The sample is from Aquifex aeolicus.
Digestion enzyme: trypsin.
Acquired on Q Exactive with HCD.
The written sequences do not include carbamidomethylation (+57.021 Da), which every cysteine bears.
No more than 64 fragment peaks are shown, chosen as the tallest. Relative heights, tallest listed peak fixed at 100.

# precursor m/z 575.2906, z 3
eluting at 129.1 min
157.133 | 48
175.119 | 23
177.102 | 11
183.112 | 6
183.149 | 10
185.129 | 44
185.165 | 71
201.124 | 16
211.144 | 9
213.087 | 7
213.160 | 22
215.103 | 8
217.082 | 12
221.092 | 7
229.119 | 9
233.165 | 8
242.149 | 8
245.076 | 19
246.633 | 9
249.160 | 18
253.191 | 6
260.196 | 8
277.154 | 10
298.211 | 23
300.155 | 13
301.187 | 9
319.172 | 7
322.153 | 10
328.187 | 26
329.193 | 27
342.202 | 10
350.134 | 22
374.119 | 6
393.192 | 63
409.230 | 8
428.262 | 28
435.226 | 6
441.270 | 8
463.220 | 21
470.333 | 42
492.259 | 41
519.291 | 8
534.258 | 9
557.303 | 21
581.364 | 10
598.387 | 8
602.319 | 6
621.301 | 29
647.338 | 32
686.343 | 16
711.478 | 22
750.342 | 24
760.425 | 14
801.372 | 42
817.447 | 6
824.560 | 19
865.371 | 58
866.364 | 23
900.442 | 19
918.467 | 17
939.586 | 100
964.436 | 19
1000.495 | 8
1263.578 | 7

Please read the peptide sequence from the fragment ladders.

The precursor's neutral mass is 1722.850 Da, given m/z 575.2906 and charge 3+.

y series read C-terminus first; origin at water plus a proton (19.018):
y1 175.119: +156.101 = R
y2 322.153: +147.034 = M(+15.99)
y3 393.192: +71.039 = A
y4 492.259: +99.067 = V
y5 621.301: +129.042 = E
y6 750.342: +129.041 = E
y7 865.371: +115.029 = D
y8 964.436: +99.065 = V
y? 1263.578: +299.142 = an unresolved gap
Beyond the last y ion, up to the whole peptide (MH+): 460.28 = an unresolved gap

From the N-terminus, the b series, with one proton (1.007) as its origin:
b2 185.129: +184.122 = tentatively A + L/I, order unknown
b3 298.211: +113.082 = L/I
b? 647.338: +349.127 = tentatively W + Y, order unknown
b? 760.425: +113.087 = L/I

Joining the ladders at b 298.211 and y 1263.578: 163.08 = Y
Joining the ladders at b 647.338 and y 1263.578: 186.05 = tentatively A + D, or E + G, order unknown

Reading, N- to C-terminus: {184.122}LY{186.05}LVDEEVAM(+15.99)R (unresolved stretches are given as masses). L = Leu or Ile.

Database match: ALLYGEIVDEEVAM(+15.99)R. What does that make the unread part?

184.122: AL, 184.121 by calculation
186.05: GE, 186.064 by calculation
The peptide's calculated mass is 1722.850 Da.

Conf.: very high, 99%
Annotated peaks:
ion	m/z
y1+	175.119
y2+	322.153
y3+	393.192
y4+	492.259
y4++	246.633
y5+	621.301
y6+	750.342
y7+	865.371
y8+	964.436
y11+	1263.578
b2+	185.129
b3+	298.211
b6+	647.338
b7+	760.425
y3-CH4SO+	329.193
y4-CH4SO+	428.262
y5-CH4SO+	557.303
y6-CH4SO+	686.343
y7-CH4SO+	801.372
y8-CH4SO+	900.442
a2+	157.133
int. GEI	300.155
int. IVD	328.187
int. EIV	342.202
int. YGE	350.134
int. DEE	374.119
int. LYGE	463.220